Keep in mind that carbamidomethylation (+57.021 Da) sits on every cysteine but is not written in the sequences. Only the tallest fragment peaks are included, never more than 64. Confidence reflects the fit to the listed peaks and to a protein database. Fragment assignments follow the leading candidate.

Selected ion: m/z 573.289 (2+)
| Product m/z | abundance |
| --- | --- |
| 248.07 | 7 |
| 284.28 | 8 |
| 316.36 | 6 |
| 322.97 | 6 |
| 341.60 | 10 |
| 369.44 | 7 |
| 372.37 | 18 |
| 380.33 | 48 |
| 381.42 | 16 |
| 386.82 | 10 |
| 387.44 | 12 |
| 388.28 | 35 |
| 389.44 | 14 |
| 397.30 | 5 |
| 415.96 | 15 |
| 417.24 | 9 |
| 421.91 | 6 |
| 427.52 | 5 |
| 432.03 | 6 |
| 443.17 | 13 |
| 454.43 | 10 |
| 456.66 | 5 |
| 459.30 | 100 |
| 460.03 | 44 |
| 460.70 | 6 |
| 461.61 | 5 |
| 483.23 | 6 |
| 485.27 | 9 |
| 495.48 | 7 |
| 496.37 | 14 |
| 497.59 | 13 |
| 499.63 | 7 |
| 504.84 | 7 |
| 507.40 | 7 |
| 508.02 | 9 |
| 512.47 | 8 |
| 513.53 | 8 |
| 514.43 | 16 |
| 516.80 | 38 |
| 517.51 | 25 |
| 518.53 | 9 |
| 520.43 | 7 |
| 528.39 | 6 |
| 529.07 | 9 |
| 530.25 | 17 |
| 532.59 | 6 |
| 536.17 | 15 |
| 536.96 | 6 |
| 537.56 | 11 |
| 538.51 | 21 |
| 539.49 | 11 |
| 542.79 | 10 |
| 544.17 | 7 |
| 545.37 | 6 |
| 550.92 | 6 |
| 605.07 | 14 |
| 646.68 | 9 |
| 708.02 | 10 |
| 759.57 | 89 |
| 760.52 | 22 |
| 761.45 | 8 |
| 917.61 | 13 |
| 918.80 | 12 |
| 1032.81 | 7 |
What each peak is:
459.30	y3
917.61	y6
516.80	y7^2+
Interpretation: LDCK(ac)KM(ox)HR
Conf.: possible
Alternative assignments: LDCKK(ac)M(ox)HR (possible)
Same sequence; the site is what is uncertain.
Neutral mass: 1144.563 Da

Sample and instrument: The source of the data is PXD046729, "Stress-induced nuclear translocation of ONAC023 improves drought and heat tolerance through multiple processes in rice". Material from Oryza sativa was analysed. Conditions of this sample: strain: Zhonghua 11 (japonica); material: seedlings; extract: anti-FLAG immunoprecipitation, in-gel trypsin digest. The peptides were measured on LTQ Orbitrap Velos. Fragment tolerance: 0.5 m/z.